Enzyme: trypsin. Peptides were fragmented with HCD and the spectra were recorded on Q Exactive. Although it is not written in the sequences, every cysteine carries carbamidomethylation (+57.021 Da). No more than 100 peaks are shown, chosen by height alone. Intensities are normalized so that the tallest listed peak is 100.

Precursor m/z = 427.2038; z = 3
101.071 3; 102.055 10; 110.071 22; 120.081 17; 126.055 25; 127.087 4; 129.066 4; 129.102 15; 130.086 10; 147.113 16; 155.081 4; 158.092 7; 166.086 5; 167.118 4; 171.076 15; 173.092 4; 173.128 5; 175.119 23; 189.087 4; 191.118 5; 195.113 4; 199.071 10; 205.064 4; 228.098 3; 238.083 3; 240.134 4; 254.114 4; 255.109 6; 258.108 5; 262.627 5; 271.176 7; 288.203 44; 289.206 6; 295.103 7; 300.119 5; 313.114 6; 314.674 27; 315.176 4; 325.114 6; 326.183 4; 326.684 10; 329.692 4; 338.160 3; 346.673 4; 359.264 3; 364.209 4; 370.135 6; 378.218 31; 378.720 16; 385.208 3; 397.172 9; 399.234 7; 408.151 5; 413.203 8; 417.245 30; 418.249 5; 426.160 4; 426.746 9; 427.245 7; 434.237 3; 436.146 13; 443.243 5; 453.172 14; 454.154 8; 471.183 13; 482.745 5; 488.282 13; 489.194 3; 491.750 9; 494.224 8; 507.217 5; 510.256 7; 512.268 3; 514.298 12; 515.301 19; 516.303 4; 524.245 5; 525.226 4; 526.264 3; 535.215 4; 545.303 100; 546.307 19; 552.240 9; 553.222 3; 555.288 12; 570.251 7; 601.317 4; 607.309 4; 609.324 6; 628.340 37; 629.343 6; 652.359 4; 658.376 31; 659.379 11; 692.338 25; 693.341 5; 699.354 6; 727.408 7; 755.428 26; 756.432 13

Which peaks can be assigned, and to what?
y1 +R: 175.119
y2 +L: 288.203
y3 +E: 417.245
y4 +A: 488.282
y5 +G: 545.303
y6 +M[Oxidation]: 692.338
y6 2+: 346.673
b5: 489.194
y1-NH3: 158.092
y2-NH3: 271.176
y3-H2O: 399.234
y6-CH4SO: 628.340
y6-CH4SO 2+: 314.674
y6-NH3 2+: 338.160
y7-CH4SO: 727.408
b2-H2O: 199.071
b3-H2O: 313.114
b4-H2O: 370.135
b5-H2O: 471.183
b6-H2O: 570.251
a1: 102.055
a2: 189.087
int GAE: 258.108
y2 M+1: 289.206
y6-CH4SO 2+ M+1: 315.176
y3 M+1: 418.249
y5 M+1: 546.307
y6-CH4SO M+1: 629.343
y6 M+1: 693.341

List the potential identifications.
- ESNGTVM[Oxidation]GAELR: confident, 99%

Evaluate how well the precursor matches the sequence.
theoretical_mz=427.2031; error=+1.7 ppm.

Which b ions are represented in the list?
b5.